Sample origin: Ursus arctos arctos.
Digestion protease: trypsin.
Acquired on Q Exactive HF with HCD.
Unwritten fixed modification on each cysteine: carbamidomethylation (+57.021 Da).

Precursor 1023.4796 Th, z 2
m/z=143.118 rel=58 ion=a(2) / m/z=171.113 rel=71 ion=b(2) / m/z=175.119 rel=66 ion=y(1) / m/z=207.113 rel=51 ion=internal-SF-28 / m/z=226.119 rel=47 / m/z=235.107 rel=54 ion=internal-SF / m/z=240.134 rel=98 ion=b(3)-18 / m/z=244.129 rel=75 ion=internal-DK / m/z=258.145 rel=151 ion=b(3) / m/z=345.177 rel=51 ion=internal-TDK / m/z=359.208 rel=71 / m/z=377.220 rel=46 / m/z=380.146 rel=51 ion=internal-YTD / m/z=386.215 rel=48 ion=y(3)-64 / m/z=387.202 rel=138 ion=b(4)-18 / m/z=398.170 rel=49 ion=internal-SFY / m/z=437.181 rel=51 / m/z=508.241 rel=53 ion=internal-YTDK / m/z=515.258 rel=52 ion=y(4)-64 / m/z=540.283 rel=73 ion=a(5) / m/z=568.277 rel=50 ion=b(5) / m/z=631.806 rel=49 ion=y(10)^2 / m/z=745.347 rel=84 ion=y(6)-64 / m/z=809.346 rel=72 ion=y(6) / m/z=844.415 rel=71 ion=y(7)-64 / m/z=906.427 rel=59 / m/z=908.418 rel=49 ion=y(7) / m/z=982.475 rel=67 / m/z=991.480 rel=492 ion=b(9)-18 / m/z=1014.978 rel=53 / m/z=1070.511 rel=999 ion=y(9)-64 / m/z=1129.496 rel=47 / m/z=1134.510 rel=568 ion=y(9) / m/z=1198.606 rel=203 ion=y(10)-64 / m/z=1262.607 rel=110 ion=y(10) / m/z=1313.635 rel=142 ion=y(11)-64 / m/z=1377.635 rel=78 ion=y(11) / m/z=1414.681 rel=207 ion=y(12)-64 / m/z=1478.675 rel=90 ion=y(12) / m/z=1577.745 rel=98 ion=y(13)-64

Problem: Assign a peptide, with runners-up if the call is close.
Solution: GLSFYTDKPEVTEEQM[Oxidation]R, very high, 99%

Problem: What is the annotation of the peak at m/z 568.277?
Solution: It is b(5) at m/z 568.277: the first 5 residues (GLSFY), charge 1+.

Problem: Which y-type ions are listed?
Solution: y1, y6, y7, y9, y10, y11 and y12.

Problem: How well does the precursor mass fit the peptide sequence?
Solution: The expected m/z is 1023.4779, making the error +1.7 ppm.